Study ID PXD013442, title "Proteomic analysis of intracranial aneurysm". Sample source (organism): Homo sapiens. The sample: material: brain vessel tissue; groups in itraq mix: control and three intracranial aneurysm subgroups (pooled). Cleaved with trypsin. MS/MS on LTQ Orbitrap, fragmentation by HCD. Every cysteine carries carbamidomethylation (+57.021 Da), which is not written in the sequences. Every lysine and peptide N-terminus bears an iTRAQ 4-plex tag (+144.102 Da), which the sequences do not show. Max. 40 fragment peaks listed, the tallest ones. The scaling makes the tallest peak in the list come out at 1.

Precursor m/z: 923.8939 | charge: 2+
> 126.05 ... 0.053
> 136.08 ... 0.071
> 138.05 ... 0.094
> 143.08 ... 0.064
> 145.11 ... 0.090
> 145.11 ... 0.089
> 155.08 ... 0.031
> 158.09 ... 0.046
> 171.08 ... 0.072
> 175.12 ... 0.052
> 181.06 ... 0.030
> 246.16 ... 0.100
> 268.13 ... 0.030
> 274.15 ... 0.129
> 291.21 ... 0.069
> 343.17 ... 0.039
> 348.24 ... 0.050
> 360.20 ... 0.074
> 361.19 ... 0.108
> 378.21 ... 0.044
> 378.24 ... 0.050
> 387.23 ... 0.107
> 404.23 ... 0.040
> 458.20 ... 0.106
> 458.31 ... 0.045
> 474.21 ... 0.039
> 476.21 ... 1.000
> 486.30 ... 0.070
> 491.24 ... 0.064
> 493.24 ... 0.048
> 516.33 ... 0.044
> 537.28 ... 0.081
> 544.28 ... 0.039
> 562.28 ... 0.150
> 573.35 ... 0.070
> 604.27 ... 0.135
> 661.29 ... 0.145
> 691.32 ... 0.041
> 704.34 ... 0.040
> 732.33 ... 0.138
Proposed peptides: {"ESDQGAYTCEAMNAR": "99%"}
PTMs: only the fixed ones
Bonds covered: 12 of 14
Protein match: Basement membrane-specific heparan sulfate proteoglycan core protein (HSPG2, P98160)
Taxon: Homo sapiens
Measured neutral mass: 1845.773 Da
Order not fixed by the main ion series: Y7-C9
Peak assignments: 136.08 -> immonium Y | 158.09 -> y1-NH3 | 175.12 -> y1 | 246.16 -> y2 | 274.15 -> b1 | 343.17 -> b2-H2O | 360.20 -> y3 | 361.19 -> b2 | 458.20 -> b3-H2O | 474.21 -> y4-NH3 | 476.21 -> b3 | 491.24 -> y4 | 562.28 -> y5 | 604.27 -> b4 | 661.29 -> b5 | 691.32 -> y6 | 704.34 -> a6 | 732.33 -> b6